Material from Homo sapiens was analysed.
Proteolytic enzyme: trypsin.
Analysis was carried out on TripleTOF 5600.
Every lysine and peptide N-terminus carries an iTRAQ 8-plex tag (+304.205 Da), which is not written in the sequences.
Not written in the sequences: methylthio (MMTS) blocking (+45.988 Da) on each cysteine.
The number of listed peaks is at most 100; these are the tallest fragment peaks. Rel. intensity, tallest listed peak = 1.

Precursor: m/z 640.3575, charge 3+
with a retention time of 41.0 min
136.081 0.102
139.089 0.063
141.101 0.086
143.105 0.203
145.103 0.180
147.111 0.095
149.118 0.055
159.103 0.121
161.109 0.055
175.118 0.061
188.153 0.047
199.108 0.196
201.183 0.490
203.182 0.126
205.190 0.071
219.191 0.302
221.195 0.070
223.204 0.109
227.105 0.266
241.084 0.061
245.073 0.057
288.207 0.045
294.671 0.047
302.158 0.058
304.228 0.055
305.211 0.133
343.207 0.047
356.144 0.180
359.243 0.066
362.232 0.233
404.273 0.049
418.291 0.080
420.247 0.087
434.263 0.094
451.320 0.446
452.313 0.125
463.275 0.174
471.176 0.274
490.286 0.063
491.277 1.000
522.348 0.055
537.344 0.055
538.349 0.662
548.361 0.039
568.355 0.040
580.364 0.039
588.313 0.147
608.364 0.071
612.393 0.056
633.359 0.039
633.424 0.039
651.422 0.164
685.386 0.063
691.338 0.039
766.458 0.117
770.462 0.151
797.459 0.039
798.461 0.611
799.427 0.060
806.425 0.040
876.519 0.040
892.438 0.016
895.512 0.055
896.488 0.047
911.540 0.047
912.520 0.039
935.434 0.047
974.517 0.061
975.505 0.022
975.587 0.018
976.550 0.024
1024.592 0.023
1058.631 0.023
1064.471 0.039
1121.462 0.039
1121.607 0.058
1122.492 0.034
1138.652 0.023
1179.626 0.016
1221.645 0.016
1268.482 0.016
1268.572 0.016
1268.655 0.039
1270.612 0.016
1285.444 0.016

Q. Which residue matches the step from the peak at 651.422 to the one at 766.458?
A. The gap comes to 115.036. The residue that fits is aspartate (D), residue mass 115.027.

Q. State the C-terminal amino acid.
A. K, lysine.

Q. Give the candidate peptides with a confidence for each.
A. GEPPLPEEDLSK (confidence 0.99)

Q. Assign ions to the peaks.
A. 305.211 tag ion, 356.144 PEE internal, 362.232 b1, 451.320 y1, 463.275 a2, 491.277 b2, 538.349 y2, 633.424 y3-H2O, 651.422 y3, 685.386 b4, 766.458 y4, 798.461 b5, 895.512 b6, 1121.607 y7, 1268.655 b9

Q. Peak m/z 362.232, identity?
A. m/z 362.232, ion b1, the first residue (G), charge 1+.

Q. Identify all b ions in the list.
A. b1, b2, b4, b5, b6 and b9.

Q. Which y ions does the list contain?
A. y1, y2, y3, y4 and y7.